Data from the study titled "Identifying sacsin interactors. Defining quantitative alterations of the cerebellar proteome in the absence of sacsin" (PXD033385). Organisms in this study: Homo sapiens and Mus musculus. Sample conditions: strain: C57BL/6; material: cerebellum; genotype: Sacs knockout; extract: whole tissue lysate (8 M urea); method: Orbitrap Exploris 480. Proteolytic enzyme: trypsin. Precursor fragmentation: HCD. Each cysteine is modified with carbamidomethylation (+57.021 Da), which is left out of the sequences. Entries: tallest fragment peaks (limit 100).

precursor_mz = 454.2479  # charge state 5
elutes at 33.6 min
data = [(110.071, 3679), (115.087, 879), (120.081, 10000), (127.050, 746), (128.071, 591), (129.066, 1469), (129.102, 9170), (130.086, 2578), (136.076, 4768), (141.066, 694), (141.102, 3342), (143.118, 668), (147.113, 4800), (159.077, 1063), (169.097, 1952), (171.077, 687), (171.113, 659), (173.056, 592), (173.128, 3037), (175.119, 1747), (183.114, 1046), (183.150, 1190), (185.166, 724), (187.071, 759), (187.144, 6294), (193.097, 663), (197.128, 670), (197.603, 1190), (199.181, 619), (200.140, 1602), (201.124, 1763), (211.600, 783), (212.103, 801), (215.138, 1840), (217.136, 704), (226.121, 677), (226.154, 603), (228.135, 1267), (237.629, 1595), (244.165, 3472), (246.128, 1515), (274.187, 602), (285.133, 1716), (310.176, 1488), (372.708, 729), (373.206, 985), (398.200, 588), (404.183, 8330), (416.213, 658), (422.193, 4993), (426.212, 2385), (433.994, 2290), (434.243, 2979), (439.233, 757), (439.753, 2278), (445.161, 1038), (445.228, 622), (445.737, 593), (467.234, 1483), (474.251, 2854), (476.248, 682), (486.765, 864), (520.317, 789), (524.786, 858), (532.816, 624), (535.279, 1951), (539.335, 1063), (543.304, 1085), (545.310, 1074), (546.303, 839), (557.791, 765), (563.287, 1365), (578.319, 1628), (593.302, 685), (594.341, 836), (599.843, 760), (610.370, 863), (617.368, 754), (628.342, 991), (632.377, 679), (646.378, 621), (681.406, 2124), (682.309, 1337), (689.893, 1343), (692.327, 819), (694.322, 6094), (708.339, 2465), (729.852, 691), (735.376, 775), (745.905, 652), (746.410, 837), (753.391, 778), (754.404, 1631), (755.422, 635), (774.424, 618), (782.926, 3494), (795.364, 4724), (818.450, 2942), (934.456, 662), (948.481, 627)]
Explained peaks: 147.113 (y1), 310.176 (y2), 520.317 (y4), 617.368 (y5), 532.816 (y8^2+), 646.378 (y10^2+), 689.893 (y11^2+), 754.404 (y12^2+), 782.926 (y13^2+), 818.450 (y14^2+), 578.319 (y15^3+), 285.133 (b2), 422.193 (b3), 211.600 (b3^2+), 535.279 (b4), 129.102 (y1-H2O), 130.086 (y1-NH3), 745.905 (y12-NH3^2+), 774.424 (y13-NH3^2+), 404.183 (b3-H2O), 593.302 (b11-H2O^2+), 226.121 (int. PAG), 110.071 (H immonium), 120.081 (F immonium), 136.076 (Y immonium), 746.410 (y12-NH3^2+ iso1)
Leading candidate: HFHIPAGESNIYRKPPIYK
Match probability: 99%
Formula: C107H159N29O26 | Theoretical neutral mass: 2266.2011 Da | Mass error: +0.9 ppm | Intensity explained: 41% | Protein: Actin-binding LIM protein 3 (Ablim3, Q69ZX8) | Residues: 429-447 | Species: Mus musculus | Precursor neutral mass: 2266.203 Da